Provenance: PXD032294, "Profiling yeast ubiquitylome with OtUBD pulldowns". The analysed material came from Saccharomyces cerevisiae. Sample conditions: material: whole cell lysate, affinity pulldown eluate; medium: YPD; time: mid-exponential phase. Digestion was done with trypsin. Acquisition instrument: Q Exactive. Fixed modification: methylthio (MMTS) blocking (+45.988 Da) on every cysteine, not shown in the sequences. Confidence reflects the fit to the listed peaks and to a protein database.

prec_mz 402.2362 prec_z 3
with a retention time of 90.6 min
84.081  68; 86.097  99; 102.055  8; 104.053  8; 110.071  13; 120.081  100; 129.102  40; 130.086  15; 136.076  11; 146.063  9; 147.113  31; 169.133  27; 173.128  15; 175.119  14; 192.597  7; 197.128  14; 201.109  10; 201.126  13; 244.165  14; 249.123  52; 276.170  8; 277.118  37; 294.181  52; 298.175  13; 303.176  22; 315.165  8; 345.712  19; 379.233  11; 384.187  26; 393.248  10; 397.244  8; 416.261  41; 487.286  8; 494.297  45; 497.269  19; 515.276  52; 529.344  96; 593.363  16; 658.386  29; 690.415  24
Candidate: KADSLPVTVFK (confidence 0.99)
Modifications: none; Molecular formula: C56H93N13O16; Theoretical neutral mass: 1203.6863 Da; Precursor mass error: +0.4 ppm; Matched intensity: 61%; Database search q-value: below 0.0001; Organism: Saccharomyces cerevisiae; Neutral mass: 1203.687 Da; Residues whose order the peaks leave open: K1-D3, S4-L5
Peak identities: immonium K-NH3 84.081; immonium L/I 86.097; immonium F 120.081; y(1)-H2O 129.102; y(1)-NH3 130.086; y(1) 147.113; b(4)-H2O++ 192.597; y(3)++ 197.128; y(2)-H2O 276.170; y(2) 294.181; SLP internal 298.175; b(3) 315.165; y(6)++ 345.712; b(4)-H2O 384.187; y(3) 393.248; SLPV internal 397.244; a(5) 487.286; y(4) 494.297; b(5)-H2O 497.269; b(5) 515.276; y(5) 593.363; y(6) 690.415